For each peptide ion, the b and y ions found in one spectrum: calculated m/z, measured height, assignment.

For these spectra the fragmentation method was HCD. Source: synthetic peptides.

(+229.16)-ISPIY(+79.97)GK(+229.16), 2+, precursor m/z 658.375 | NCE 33
343.254|1.00 b1
376.276|0.10 y1
395.209|0.02 y4++
430.286|1.00 b2
433.297|0.16 y2
443.735|0.16 y5++
487.251|0.14 y6++
640.423|0.08 b4
676.327|0.17 y3
789.411|0.04 y4
883.453|0.05 b5
886.464|0.79 y5
940.474|0.03 b6
973.496|0.71 y6

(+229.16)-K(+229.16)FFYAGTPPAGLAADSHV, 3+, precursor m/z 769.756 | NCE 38
118.086|0.03 y1
255.145|0.90 y2
294.218|0.15 b1++
342.177|0.43 y3
367.752|0.21 b2++
441.286|0.66 b3++
457.204|0.15 y4
469.241|0.09 y10++
517.767|0.19 y11++
522.818|0.57 b4++
528.241|0.20 y5
558.336|0.53 b5++
586.847|0.93 b6++
587.428|0.32 b1
599.278|0.17 y6
637.371|1.00 b7++
685.897|0.03 b8++
712.362|0.05 y7
734.497|0.14 b2
769.384|0.12 y8
769.942|0.49 b10++
798.453|0.29 b11++
840.421|0.08 y9
854.995|0.07 b12++
881.565|0.24 b3
937.474|0.18 y10
1034.526|0.17 y11
1044.628|0.18 b4
1115.665|0.17 b5
1172.687|0.23 b6
1273.734|0.34 b7

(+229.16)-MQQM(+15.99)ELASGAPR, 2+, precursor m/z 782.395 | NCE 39
175.119|0.31 y1
272.172|0.50 y2
343.209|0.12 y3
361.211|1.00 b1
400.230|0.31 y4
487.262|0.19 y5
489.269|0.62 b2
558.299|0.19 y6
617.328|0.38 b3
671.383|0.44 y7
800.426|0.19 y8
893.406|0.12 b5

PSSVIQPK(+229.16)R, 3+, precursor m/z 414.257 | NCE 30
175.119|0.07 y1
185.092|0.04 b2
272.124|0.01 b3
315.218|0.02 y3++
379.248|0.02 y4++
435.790|0.08 y5++
485.324|0.06 y6++
528.840|0.41 y7++
572.356|1.00 y8++
629.430|0.02 y3
757.488|0.01 y4
870.572|0.01 y5

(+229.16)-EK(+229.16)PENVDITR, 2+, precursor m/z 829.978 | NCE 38
175.119|0.47 y1
276.167|0.09 y2
359.213|0.18 b1
389.251|1.00 y3
504.278|0.07 y4
528.808|0.16 b5++
578.342|0.08 b6++
603.346|0.05 y5
635.856|0.87 b7++
650.875|0.19 y9++
692.398|0.11 b8++
716.471|0.26 b2
717.389|0.17 y6
742.922|0.08 b9++
846.432|0.01 y7
942.566|0.07 b4
943.484|0.27 y8
1056.609|0.07 b5
1155.677|0.04 b6
1270.704|0.34 b7
1300.742|0.07 y9
1383.788|0.02 b8

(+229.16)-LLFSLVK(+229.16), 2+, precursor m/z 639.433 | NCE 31
343.254|0.94 b1
376.276|0.57 y1
456.338|0.87 b2
475.344|0.36 y2
588.428|0.30 y3
603.407|0.57 b3
675.460|0.76 y4
690.439|0.36 b4
803.523|0.31 b5
822.529|0.99 y5
902.591|0.32 b6
935.613|1.00 y6

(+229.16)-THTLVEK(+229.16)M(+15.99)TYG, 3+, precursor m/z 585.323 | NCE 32
234.642|0.14 b2++
239.103|0.21 y2
285.166|1.00 b3++
340.150|0.08 y3
341.708|0.99 b4++
391.242|0.36 b5++
455.763|0.20 b6++
468.277|0.47 b2
569.324|0.65 b3
634.392|0.96 b7++
643.847|0.28 y9++
682.409|0.49 b4
707.910|0.27 b8++
758.434|0.15 b9++
781.477|0.28 b5
844.444|0.27 y5
973.486|0.54 y6
1072.555|0.32 y7

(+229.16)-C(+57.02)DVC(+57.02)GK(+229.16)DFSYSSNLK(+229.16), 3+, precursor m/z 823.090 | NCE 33
376.276|0.64 y1
390.201|0.16 b1
489.360|0.15 y2
505.228|0.60 b2
589.807|0.14 b6++
603.403|0.09 y3
604.296|0.12 b3
647.320|1.00 b7++
690.435|0.16 y4
720.854|0.20 b8++
764.370|0.21 b9++
777.467|0.25 y5
845.902|0.25 b10++
852.472|0.11 y11++
889.418|0.12 b11++
932.487|0.19 y12++
940.530|0.21 y6
982.022|0.36 y13++
989.956|0.23 b13++
1027.562|0.16 y7
1039.535|0.12 y14++
1046.498|0.09 b14++
1174.631|0.26 y8
1293.633|0.09 b7

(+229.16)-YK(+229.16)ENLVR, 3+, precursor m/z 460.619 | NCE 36
175.119|0.80 y1
274.187|0.04 y2
375.749|0.09 b2++
387.271|0.04 y3
393.234|0.05 b1
440.271|0.25 b3++
494.311|0.12 y6++
497.292|1.00 b4++
501.314|0.11 y4
553.834|0.63 b5++
603.368|0.34 b6++
630.357|0.06 y5
993.577|0.05 b4
1106.661|0.01 b5

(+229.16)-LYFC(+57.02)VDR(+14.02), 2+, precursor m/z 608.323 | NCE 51
189.135|1.00 y1
304.162|0.06 y2
343.254|0.57 b1
403.230|0.03 y3
506.318|0.38 b2
563.261|0.02 y4
653.386|0.08 b3
710.329|0.01 y5